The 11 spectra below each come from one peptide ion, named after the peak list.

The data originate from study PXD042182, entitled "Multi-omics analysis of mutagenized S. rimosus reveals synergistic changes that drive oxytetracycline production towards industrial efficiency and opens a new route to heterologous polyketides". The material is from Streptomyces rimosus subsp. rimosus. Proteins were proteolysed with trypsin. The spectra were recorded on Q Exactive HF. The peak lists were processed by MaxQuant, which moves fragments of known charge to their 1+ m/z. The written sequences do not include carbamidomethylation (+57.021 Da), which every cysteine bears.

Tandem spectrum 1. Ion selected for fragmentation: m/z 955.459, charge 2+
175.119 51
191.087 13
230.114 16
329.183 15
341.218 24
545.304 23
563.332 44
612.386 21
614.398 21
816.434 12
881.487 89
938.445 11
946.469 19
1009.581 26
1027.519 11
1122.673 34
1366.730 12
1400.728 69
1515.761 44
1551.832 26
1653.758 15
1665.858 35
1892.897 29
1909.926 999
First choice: AAHDDAWVLDRDELQR
Chance of being right: 0.90
Peaks accounted for: 175.119 (y1), 545.304 (y4), 816.434 (y6), 1400.728 (y11), 1515.761 (y12), 1027.519 (y8-NH3), 1909.926 (precursor)

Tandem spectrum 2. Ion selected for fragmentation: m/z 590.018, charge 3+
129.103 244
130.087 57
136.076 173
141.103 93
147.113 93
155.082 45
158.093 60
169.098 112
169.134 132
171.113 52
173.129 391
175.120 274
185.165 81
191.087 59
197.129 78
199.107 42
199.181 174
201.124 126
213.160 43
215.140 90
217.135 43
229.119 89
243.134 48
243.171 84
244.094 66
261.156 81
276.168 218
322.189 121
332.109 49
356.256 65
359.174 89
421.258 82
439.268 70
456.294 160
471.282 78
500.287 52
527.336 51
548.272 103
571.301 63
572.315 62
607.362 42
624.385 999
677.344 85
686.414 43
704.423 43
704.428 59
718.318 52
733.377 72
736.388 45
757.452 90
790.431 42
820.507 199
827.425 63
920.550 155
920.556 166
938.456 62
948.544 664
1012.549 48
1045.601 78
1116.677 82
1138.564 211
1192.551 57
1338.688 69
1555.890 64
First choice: VLHRPTPFPVPAPALR
Chance of being right: 0.99
Peaks accounted for: 175.120 (y1), 456.294 (y4), 527.336 (y5), 624.385 (y6), 820.507 (y8), 1555.890 (y14), 213.160 (b2), 704.423 (b6), 948.544 (b8), 1045.601 (b9), 158.093 (y1-NH3), 439.268 (y4-NH3), 607.362 (y6-NH3), 686.414 (b6-H2O), 185.165 (a2), 920.550 (a8)

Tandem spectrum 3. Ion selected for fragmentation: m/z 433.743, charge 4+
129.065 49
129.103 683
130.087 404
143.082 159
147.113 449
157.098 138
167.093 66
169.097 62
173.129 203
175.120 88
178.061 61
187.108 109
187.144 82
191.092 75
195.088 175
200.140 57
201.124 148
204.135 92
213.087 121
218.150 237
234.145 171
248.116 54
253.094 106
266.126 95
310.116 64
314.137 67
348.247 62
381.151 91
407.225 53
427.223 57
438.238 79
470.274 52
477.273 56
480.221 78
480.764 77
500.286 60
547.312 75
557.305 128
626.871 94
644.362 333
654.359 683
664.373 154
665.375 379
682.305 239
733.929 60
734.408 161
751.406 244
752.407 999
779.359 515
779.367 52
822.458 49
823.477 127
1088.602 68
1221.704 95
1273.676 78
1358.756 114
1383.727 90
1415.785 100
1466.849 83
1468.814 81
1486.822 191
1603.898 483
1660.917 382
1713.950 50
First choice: AGHDVVRPQKPDTIAK
Chance of being right: 0.99
Peaks accounted for: 147.113 (y1), 218.150 (y2), 547.312 (y5), 644.362 (y6), 626.871 (y11^2), 1466.849 (y13), 733.929 (y13^2), 1603.898 (y14), 1660.917 (y15), 129.065 (b2), 266.126 (b3), 381.151 (b4), 480.221 (b5), 1088.602 (b10), 129.103 (y1-H2O), 130.087 (y1-NH3), 200.140 (y2-H2O), 201.124 (y2-NH3), 822.458 (y15-NH3^2), 248.116 (b3-H2O), 1383.727 (b13-H2O), 310.116 (internal-GHD), 314.137 (internal-PDT), 427.223 (internal-PDTI), 470.274 (internal-DVVR)

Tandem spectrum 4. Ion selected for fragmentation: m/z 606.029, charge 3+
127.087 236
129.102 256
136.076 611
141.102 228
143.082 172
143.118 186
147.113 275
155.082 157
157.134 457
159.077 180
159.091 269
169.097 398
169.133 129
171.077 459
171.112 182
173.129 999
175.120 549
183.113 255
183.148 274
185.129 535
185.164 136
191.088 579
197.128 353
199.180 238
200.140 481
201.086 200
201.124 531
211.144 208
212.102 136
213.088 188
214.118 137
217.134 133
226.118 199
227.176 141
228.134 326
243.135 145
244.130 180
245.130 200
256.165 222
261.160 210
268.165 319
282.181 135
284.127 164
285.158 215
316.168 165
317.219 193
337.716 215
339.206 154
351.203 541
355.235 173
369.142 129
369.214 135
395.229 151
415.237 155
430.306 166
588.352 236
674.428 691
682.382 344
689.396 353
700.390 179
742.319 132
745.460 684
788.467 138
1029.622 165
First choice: NLGIYGLGGLIAPFIGIK
Chance of being right: 0.90
Peaks accounted for: 147.113 (y1), 317.219 (y3), 430.306 (y4), 674.428 (y6), 337.716 (y6^2), 745.460 (y7), 228.134 (b2), 285.158 (b3), 129.102 (y1-H2O), 200.140 (a2), 282.181 (internal-IAP), 316.168 (internal-APF), 355.235 (internal-GLIA), 415.237 (internal-PFIG), 136.076 (Imm-Y)

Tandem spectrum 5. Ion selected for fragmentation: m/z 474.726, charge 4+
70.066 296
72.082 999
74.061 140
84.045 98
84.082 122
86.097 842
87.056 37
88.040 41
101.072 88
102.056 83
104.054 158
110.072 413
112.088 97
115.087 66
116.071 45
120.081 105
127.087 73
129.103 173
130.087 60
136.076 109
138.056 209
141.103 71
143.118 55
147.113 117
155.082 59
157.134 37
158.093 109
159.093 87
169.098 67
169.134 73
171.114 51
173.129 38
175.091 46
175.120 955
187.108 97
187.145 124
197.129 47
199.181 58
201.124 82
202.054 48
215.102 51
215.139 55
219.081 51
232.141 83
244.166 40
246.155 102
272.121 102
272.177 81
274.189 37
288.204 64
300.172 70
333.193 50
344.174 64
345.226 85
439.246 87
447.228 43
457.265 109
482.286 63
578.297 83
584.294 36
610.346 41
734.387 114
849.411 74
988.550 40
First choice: AM[+15.9949]VENMTDHQIQHLGR
Chance of being right: 0.90
Peaks accounted for: 175.120 (y1), 232.141 (y2), 345.226 (y3), 482.286 (y4), 610.346 (y5), 988.550 (y8), 219.081 (b2), 158.093 (y1-NH3), 155.082 (b2-CH4SO), 143.118 (internal-LG-CO), 171.114 (internal-LG), 72.082 (Imm-V), 74.061 (Imm-T), 84.045 (Imm-E-H2O), 86.097 (Imm-L/I), 87.056 (Imm-N), 88.040 (Imm-D), 101.072 (Imm-Q), 102.056 (Imm-E), 104.054 (Imm-M), 110.072 (Imm-H), 112.088 (Imm-R-NH3)

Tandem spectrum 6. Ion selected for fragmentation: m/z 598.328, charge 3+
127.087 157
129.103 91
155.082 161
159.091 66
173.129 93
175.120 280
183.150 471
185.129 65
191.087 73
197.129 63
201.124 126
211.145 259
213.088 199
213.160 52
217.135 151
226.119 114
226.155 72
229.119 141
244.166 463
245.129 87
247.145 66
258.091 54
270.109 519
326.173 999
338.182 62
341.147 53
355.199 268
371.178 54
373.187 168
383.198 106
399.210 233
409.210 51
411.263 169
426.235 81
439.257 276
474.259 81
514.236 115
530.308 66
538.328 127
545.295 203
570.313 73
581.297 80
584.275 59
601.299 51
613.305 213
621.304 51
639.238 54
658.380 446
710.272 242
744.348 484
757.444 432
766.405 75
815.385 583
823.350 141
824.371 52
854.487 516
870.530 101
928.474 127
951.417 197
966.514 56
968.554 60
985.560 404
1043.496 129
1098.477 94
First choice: QSGSQLPQLPGGLGGLQR
Chance of being right: 0.90
Peaks accounted for: 175.120 (y1), 530.308 (y5), 757.444 (y8), 854.487 (y9), 601.299 (b6), 584.275 (b6-NH3), 245.129 (a3)

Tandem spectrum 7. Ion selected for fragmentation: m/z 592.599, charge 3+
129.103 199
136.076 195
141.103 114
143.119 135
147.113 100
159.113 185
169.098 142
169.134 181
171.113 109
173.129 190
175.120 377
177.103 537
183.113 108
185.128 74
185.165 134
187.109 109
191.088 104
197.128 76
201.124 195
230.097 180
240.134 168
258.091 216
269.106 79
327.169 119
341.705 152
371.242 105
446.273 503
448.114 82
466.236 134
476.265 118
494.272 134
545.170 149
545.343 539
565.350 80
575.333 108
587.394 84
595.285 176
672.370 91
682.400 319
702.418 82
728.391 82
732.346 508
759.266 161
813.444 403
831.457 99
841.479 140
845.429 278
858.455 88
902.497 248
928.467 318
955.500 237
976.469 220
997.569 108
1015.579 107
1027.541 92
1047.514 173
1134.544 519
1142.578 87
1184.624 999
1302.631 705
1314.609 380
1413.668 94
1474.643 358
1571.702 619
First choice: GFPCGDDVDMHVSALR
Chance of being right: 0.99
Peaks accounted for: 175.120 (y1), 446.273 (y4), 545.343 (y5), 682.400 (y6), 341.705 (y6^2), 813.444 (y7), 928.467 (y8), 1027.541 (y9), 1142.578 (y10), 1314.609 (y12), 1474.643 (y13), 1571.702 (y14), 177.103 (a2), 448.114 (internal-CGDD), 545.170 (internal-PCGDD)

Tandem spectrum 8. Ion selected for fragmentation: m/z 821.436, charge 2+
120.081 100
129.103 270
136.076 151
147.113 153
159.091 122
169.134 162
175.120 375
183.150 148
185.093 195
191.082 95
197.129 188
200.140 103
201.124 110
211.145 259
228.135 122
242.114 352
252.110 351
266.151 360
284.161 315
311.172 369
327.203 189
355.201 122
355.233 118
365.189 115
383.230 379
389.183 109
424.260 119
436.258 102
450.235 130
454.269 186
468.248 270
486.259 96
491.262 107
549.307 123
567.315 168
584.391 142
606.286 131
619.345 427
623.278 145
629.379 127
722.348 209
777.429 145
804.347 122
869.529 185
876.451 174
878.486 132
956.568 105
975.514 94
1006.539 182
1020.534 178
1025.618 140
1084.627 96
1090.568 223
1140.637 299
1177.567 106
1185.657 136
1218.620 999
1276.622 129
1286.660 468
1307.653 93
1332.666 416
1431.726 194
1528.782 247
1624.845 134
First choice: IPVNPDQTSSIIAMR
Chance of being right: 0.99
Peaks accounted for: 175.120 (y1), 777.429 (y7), 878.486 (y8), 1006.539 (y9), 1218.620 (y11), 1332.666 (y12), 1431.726 (y13), 1528.782 (y14), 211.145 (b2), 424.260 (b4), 183.150 (a2), 311.172 (internal-PVN)

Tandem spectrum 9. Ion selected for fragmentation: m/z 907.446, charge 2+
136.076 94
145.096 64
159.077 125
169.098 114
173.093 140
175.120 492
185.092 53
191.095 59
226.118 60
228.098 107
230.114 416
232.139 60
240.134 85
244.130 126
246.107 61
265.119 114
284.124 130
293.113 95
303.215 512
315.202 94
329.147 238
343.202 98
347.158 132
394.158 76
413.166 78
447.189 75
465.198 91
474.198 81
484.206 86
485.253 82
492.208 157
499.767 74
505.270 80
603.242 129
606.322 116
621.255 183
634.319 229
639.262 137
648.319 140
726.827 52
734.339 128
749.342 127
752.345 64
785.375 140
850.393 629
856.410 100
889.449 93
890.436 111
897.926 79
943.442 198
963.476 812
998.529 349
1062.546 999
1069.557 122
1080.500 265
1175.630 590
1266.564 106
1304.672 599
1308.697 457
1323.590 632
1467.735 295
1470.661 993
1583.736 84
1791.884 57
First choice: SSATYEIVITDESDKR
Chance of being right: 0.98
Peaks accounted for: 175.120 (y1), 303.215 (y2), 505.270 (y4), 634.319 (y5), 749.342 (y6), 850.393 (y7), 963.476 (y8), 1062.546 (y9), 1175.630 (y10), 1304.672 (y11), 1467.735 (y12), 246.107 (b3), 347.158 (b4), 639.262 (b6), 752.345 (b7), 228.098 (b3-H2O), 329.147 (b4-H2O), 492.208 (b5-H2O), 621.255 (b6-H2O), 734.339 (b7-H2O), 145.096 (internal-AT-CO), 159.077 (internal-SA), 173.093 (internal-AT), 244.130 (internal-DK), 265.119 (internal-TY), 293.113 (internal-YE), 465.198 (internal-ATYE), 136.076 (Imm-Y)

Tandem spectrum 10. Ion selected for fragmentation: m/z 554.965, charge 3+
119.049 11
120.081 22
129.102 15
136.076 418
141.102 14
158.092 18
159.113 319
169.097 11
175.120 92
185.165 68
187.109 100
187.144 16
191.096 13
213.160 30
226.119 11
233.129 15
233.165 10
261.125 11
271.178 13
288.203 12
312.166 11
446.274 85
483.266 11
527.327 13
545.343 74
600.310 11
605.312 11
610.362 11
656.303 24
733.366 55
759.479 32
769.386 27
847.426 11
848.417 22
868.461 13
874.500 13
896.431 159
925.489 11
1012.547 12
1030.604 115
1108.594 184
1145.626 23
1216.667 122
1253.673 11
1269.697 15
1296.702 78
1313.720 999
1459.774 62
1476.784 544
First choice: SVYPADRDTIVGTLR
Chance of being right: 0.99
Peaks accounted for: 175.120 (y1), 288.203 (y2), 446.274 (y4), 545.343 (y5), 759.479 (y7), 874.500 (y8), 1030.604 (y9), 1145.626 (y10), 1216.667 (y11), 1313.720 (y12), 1476.784 (y13), 187.109 (b2), 158.092 (y1-NH3), 271.178 (y2-NH3), 527.327 (y5-H2O), 1296.702 (y12-NH3), 169.097 (b2-H2O), 600.310 (b11-H2O^2), 159.113 (a2), 185.165 (internal-IV-CO), 213.160 (internal-IV), 233.129 (internal-YP-CO), 261.125 (internal-YP), 656.303 (internal-PADRDT), 136.076 (Imm-Y)

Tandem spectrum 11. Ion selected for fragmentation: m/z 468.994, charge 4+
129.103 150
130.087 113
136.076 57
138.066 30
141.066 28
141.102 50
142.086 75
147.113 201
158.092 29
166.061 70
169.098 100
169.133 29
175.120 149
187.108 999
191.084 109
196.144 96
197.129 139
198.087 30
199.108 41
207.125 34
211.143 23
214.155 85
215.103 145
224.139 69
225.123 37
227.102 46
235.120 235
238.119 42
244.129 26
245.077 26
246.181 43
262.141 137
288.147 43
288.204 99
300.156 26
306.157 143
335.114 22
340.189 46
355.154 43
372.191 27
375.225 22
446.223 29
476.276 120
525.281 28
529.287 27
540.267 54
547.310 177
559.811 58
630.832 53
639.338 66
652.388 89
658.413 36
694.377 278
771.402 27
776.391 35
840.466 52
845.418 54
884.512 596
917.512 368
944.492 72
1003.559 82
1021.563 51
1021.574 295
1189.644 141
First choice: IADELAAADDHVQVLHR
Chance of being right: 0.90
Peaks accounted for: 175.120 (y1), 652.388 (y5), 1003.559 (y8), 630.832 (y11^2), 525.281 (y14^3), 300.156 (b3), 158.092 (y1-NH3)